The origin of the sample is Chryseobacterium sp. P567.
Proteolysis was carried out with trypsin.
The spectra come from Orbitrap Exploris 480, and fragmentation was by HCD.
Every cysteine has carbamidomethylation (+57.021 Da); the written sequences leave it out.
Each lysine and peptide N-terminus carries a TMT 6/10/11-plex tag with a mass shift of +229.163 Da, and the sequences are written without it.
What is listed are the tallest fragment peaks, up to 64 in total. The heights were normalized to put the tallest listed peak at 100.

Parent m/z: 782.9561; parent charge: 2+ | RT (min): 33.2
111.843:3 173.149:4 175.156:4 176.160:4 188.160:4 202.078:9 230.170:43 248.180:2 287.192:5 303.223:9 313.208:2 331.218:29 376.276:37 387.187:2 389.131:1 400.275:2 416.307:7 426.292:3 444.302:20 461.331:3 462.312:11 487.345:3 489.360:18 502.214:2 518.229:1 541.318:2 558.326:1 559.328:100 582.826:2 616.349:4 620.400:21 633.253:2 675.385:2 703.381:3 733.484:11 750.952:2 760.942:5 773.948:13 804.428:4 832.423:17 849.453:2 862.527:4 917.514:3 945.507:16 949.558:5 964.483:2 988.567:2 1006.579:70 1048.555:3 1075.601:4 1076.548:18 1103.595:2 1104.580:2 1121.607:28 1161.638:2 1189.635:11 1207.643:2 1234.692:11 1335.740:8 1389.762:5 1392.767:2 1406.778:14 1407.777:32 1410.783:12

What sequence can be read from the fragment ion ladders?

The precursor at m/z 782.9561, charge 2+, has a neutral mass of 1563.898 Da.

y series from the C-terminal end, starting value H2O + H+ (19.018):
y1 376.276: +357.258 = K(+229.16)
y2 489.360: +113.084 = L/I
y3 620.400: +131.040 = M
y4 733.484: +113.084 = L/I
y5 862.527: +129.043 = E
y6 949.558: +87.031 = S
y7 1006.579: +57.021 = G
y8 1121.607: +115.028 = maybe D
y9 1234.692: +113.085 = L/I
Gap between the last y ion and the whole peptide (MH+): 330.21 = T with the terminal +229.16

The b ladder begins at 1.007 (a proton) and is read from the N-terminus:
b1 331.218: +330.211 = T with the terminal +229.16
b2 444.302: +113.084 = L/I
b3 559.328: +115.026 = maybe D
b4 616.349: +57.021 = G
b5 703.381: +87.032 = S
b6 832.423: +129.042 = E
b7 945.507: +113.084 = L/I
b8 1076.548: +131.041 = M
b9 1189.635: +113.087 = L/I
Beyond the last b ion, up to the whole peptide (MH+, less water): 357.26 = K(+229.16)

From these steps alone: TL[115.026]GSELMLK. L is written for L/I.

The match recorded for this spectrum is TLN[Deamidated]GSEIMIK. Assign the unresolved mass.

N[Deamidated] accounts for the 115.026 gap (calc. 115.027).
Peptide mass: 1563.895 Da (calculated).

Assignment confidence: near certain
Peak identities:
- 376.28: y1 +K
- 489.36: y2 +I
- 620.40: y3 +M
- 733.48: y4 +I
- 862.53: y5 +E
- 949.56: y6 +S
- 1006.58: y7 +G
- 1121.61: y8 +N[Deamidated]
- 1234.69: y9 +L
- 331.22: b1 +T
- 444.30: b2 +L
- 559.33: b3 +N[Deamidated]
- 616.35: b4 +G
- 703.38: b5 +S
- 832.42: b6 +E
- 945.51: b7 +I
- 1076.55: b8 +M
- 1189.64: b9 +I
- 988.57: y7-H2O
- 1103.60: y8-H2O
- 1104.58: y8-NH3
- 426.29: b2-H2O
- 541.32: b3-H2O
- 303.22: a1
- 416.31: a2
- 675.39: a5
- 804.43: a6
- 917.51: a7
- 1048.56: a8
- 1161.64: a9
- 773.95: precursor-H2O 2+
- 387.19: GSEI internal
- 389.13: N[Deamidated]GSE internal
- 230.17: tag ion